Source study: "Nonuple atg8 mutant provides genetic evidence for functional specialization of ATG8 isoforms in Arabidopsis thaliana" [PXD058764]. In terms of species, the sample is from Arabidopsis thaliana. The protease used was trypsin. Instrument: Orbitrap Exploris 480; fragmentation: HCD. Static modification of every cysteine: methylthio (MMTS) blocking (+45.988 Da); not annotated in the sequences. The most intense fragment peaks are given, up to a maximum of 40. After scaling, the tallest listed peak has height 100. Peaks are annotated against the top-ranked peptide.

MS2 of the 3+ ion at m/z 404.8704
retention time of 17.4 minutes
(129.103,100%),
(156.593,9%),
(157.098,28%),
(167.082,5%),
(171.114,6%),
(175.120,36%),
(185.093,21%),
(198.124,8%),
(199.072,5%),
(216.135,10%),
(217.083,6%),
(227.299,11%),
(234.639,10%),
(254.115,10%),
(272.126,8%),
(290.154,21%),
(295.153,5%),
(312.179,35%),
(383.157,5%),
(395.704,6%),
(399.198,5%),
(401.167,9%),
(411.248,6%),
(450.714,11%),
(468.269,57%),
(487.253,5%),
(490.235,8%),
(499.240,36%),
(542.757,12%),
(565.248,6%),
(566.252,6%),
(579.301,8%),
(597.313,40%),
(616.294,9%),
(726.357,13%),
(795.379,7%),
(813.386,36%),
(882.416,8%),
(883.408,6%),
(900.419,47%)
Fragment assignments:
m/z 175.120: y1 +R
m/z 312.179: y2 +H
m/z 156.593: y2 2+
m/z 411.248: y3 +V
m/z 468.269: y4 +G
m/z 234.639: y4 2+
m/z 597.313: y5 +E
m/z 726.357: y6 +E
m/z 813.386: y7 +S
m/z 900.419: y8 +S
m/z 450.714: y8 2+
m/z 499.240: y9 2+ +P
m/z 542.757: y10 2+ +S
m/z 216.135: b2 +KS
m/z 157.098: b3 2+ +P
m/z 487.253: b5 +SS
m/z 616.294: b6 +E
m/z 295.153: y2-NH3
m/z 579.301: y5-H2O
m/z 290.154: y5-H2O 2+
m/z 795.379: y7-H2O
m/z 882.416: y8-H2O
m/z 490.235: y9-H2O 2+
m/z 198.124: b2-H2O
m/z 399.198: prec-NH3 3+
m/z 167.082: internal SP-H2O
m/z 185.093: internal SP
m/z 199.072: internal SE-H2O
m/z 217.083: internal SE
m/z 254.115: internal SPS-H2O
m/z 272.126: internal SPS
m/z 401.167: internal PSSE
Possible identities: {"KSPSSEEGVHR": "near certain"}
Elemental formula: C49H81N17O19
Theoretical neutral mass: 1211.5895 Da
Matched intensity: 79%
Bonds covered: 10 of 10
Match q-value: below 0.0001
Neutral mass: 1211.589 Da